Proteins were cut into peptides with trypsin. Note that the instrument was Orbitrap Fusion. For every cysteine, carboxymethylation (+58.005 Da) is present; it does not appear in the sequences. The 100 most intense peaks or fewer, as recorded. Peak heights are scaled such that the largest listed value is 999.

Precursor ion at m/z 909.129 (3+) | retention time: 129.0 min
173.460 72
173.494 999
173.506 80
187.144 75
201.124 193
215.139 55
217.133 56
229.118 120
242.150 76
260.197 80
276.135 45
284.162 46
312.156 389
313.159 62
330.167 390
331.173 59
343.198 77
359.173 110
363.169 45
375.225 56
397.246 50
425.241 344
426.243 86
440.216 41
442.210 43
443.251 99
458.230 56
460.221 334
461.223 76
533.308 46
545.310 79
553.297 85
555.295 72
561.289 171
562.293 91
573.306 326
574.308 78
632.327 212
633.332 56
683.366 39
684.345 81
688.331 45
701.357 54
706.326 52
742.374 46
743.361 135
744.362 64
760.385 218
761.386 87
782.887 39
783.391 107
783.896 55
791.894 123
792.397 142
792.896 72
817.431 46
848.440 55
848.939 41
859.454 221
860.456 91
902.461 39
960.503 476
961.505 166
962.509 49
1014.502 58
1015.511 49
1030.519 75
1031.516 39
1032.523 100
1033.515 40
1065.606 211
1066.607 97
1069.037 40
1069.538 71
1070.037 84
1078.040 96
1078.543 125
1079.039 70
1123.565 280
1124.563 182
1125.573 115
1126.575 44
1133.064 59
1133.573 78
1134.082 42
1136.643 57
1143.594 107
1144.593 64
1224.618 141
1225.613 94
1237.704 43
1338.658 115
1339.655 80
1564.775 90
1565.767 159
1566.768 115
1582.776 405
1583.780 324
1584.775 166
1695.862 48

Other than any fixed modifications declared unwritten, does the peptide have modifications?
Negative.

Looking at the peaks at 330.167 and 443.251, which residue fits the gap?
Delta = 113.084; match: leucine or isoleucine (L/I) (residue mass 113.084).

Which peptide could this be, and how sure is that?
#1 DLTIQPSFQLPFNTYTVQAGEDLK [0.99]

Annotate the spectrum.
internal LT-CO	187.144
a2	201.124
internal LT	215.139
b2	229.118
internal IQ	242.150
y2	260.197
internal FQ	276.135
b3-H2O	312.156
b3-H2O M+1	313.159
b3	330.167
b3 M+1	331.173
internal TIQ	343.198
internal PFN	359.173
internal SFQ	363.169
y3	375.225
b4-H2O	425.241
b4-H2O M+1	426.243
b4	443.251
internal QPSF	460.221
internal QPSF M+1	461.223
b5-H2O	553.297
y5	561.289
y5 M+1	562.293
internal PSFQL	573.306
internal PSFQL M+1	574.308
y6	632.327
y6 M+1	633.332
y7-H2O	742.374
y13++	743.361
y7	760.385
y7 M+1	761.386
y14-H2O++	782.887
y14++	791.894
y14++ M+1	792.397
y14++ M+2	792.896
y15++	848.440
y15++ M+1	848.939
y8	859.454
y8 M+1	860.456
b8	902.461
y9	960.503
y9 M+1	961.505
y9 M+2	962.509
b9	1030.519
b9 M+1	1031.516
y19-H2O++	1069.037
y19-H2O++ M+1	1069.538
y19-H2O++ M+2	1070.037
y19++	1078.040
y19++ M+1	1078.543
y19++ M+2	1079.039
y10	1123.565
y10 M+1	1124.563
y10 M+2	1125.573
y10 M+3	1126.575
y20-H2O++	1133.064
y20-H2O++ M+1	1133.573
y20-H2O++ M+2	1134.082
y11	1224.618
y11 M+1	1225.613
y12	1338.658
y12 M+1	1339.655
y14-H2O	1564.775
y14-H2O M+1	1565.767
y14-H2O M+2	1566.768
y14	1582.776
y14 M+1	1583.780
y14 M+2	1584.775
y15	1695.862

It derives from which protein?
Titin (A0A480SN35), residues 19082 to 19105; it is shared, with other genes numbering 19.